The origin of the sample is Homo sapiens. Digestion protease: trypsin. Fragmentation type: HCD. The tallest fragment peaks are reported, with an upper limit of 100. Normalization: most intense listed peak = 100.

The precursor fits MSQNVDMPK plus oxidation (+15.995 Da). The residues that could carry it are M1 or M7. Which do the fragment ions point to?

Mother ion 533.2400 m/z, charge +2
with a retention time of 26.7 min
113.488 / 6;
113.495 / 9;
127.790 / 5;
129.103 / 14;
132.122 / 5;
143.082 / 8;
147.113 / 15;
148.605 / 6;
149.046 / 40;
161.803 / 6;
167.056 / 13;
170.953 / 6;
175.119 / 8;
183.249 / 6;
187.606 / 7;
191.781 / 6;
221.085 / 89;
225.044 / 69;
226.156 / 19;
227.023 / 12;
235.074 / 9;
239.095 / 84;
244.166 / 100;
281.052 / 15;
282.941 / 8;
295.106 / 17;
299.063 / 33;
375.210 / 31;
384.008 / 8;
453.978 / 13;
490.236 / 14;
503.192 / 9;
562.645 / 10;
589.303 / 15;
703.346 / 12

Localized to M1: M[+15.9949]SQNVDMPK. A fit to y3 at 375.210, y4 at 490.236 and y5 at 589.303 is obtained with M1 and not with M7.

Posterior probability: 0.99
Assignments:
y1 147.113
y2 244.166
y3 375.210
y4 490.236
y5 589.303
y6 703.346
b2 235.074
y1-H2O 129.103
y2-H2O 226.156